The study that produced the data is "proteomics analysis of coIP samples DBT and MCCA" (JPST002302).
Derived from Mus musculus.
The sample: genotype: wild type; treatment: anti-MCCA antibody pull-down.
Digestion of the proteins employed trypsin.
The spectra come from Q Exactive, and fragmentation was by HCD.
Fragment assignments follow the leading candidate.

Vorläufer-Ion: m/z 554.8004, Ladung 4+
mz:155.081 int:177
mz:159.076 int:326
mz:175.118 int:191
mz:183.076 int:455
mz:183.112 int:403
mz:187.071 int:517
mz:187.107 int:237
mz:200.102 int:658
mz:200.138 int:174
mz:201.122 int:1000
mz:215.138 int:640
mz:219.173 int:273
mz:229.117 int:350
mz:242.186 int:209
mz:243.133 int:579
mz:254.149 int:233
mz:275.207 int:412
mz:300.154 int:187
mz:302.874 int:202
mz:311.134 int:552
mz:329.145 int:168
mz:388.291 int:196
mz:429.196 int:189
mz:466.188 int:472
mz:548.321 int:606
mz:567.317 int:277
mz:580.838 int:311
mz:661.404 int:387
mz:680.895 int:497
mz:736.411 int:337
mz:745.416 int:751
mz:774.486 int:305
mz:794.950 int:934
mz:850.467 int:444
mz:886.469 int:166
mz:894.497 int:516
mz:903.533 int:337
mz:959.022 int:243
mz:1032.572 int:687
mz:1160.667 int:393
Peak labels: 275.207 -> y2 +KK, 388.291 -> y3 +L, 548.321 -> y4 +C[Carbamidomethyl], 661.404 -> y5 +L, 774.486 -> y6 +L, 903.533 -> y7 +E, 1032.572 -> y8 +E, 1160.667 -> y9 +K, 580.838 -> y9 2+, 680.895 -> y11 2+ +SL, 745.416 -> y12 2+ +E, 794.950 -> y13 2+ +V, 894.497 -> y15 2+ +AQ, 959.022 -> y16 2+ +E, 187.071 -> b2 +AD, 300.154 -> b3 +L, 429.196 -> b4 +E, 736.411 -> y12-H2O 2+, 850.467 -> y14-NH3 2+, 159.076 -> a2, 183.112 -> int(SL-H2O), 200.102 -> int(AQ), 201.122 -> int(SL), 215.138 -> int(LE-CO), 229.117 -> int(DL), 242.186 -> int(LK), 243.133 -> int(LE), 311.134 -> int(EAQ-H2O), 329.145 -> int(EAQ)
Call: ADLEAQVESLKEELLC[Carbamidomethyl]LKK [99%]
PTMs: carbamidomethylation on C16 | Molecular formula: C96H166N24O33S | Calculated mass: 2215.1770 Da | Intensity explained: 82% | Protein: Keratin, type I cuticular Ha5 (Krt35, Q497I4) | Residues: 215-233 | Protein's organism: Mus musculus | Precursor neutral mass: 2215.172 Da